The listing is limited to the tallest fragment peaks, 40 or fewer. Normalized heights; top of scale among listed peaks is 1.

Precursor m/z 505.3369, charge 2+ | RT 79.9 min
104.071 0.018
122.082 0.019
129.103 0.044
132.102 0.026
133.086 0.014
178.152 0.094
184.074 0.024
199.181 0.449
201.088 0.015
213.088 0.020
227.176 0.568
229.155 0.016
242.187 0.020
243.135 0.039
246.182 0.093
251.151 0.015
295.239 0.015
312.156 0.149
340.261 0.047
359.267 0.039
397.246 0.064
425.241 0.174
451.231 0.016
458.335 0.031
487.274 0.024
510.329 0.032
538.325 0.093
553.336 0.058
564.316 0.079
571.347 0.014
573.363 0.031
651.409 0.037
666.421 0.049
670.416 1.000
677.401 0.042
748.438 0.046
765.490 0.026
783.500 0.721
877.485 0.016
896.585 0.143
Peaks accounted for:
246.182,y2 +KV
359.267,y3 +I
458.335,y4 +V
573.363,y5 +D
670.416,y6 +P
783.500,y7 +L
896.585,y8 +L
227.176,b2 +LL
340.261,b3 +L
651.409,b6 +PDV
229.155,y2-17
765.490,y7-18
199.181,a2
213.088,internal-PD
242.187,internal-IK
312.156,internal-PDV
425.241,internal-LPDV
553.336,internal-PDVIK
Leading candidate: LLLPDVIKV (prob. 99%)
Molecular formula: C49H88N10O12
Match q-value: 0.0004
Protein: TBC1 domain family member 9 (TBC1D9, Q6ZT07)
Taxon: Homo sapiens
Observed mass: 1008.659 Da
Order not shown by the fragments: K8-V9

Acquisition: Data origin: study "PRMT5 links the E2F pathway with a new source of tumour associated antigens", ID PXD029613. This sample is of Homo sapiens origin. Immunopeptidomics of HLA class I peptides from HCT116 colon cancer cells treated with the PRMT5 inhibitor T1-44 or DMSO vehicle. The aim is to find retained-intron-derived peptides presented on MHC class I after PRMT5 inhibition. HLA class I complexes immunoprecipitated with W6/32 antibody, eluted with acetic acid, peptides separated on ProSwift RP-1S into two pooled fractions (even/odd), label-free, Orbitrap Fusion Lumos. Conditions of this sample: strain: HCT116; material: colon cancer cells. These peptides were analyzed without prior protease digestion. Acquisition instrument: Orbitrap Fusion Lumos.